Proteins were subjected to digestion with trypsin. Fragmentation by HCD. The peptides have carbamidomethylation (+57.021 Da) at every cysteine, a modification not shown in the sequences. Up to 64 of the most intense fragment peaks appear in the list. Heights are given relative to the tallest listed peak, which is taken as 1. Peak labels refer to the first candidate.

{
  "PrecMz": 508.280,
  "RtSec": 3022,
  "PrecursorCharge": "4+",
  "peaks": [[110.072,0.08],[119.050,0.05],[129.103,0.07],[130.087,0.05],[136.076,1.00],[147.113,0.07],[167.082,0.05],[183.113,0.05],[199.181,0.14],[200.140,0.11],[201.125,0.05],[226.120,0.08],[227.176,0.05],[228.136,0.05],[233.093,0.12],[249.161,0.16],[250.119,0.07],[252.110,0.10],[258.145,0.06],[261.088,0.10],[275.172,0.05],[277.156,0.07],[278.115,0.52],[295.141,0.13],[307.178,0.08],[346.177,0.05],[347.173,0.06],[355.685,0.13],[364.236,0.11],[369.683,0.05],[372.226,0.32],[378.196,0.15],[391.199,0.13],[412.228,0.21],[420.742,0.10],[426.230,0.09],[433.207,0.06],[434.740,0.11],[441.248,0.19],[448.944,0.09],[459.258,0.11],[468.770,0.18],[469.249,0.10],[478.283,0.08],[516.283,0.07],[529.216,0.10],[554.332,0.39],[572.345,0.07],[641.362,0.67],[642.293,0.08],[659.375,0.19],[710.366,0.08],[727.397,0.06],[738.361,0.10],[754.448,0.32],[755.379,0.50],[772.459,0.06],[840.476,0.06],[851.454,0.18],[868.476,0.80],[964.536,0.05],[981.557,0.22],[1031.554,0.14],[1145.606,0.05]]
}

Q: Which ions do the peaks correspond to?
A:
y1 147.11
y2 275.17
y3 372.23
y4 459.26
y5 572.35
y6 659.38
y7 772.46
b2 227.18
b3 364.24
b4 478.28
b6++ 378.20
b7 868.48
b7++ 434.74
b8 981.56
y1-H2O 129.10
y1-NH3 130.09
y2-NH3 258.15
y4-H2O 441.25
y5-H2O 554.33
y6-H2O 641.36
y7-H2O 754.45
y9-H2O 1031.55
y9-H2O++ 516.28
b6-NH3 738.36
b6-NH3++ 369.68
b7-NH3++ 426.23
b8-NH3 964.54
a2 199.18
a7 840.48
internal-LS-H2O 183.11
internal-NL-CO 200.14
internal-LS 201.13
internal-PQ 226.12
internal-NL 228.14
internal-IY-CO 249.16
internal-NY-CO 250.12
internal-HN 252.11
internal-IY 277.16
internal-NY 278.12
internal-YNL 391.20
internal-HNYN 529.22
imm H 110.07
imm Y 136.08

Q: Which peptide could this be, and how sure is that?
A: LIHNYNLIYNLSLSPQK
Match confidence: 0.90

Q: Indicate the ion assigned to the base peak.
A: m/z 136.076, ion imm Y, the immonium ion of tyrosine.

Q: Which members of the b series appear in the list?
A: b2, b3, b4, b6, b7 and b8.

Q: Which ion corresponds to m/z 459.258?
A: Peak at m/z 459.258, assigned y4: the last 4 residues (SPQK), charge 1+.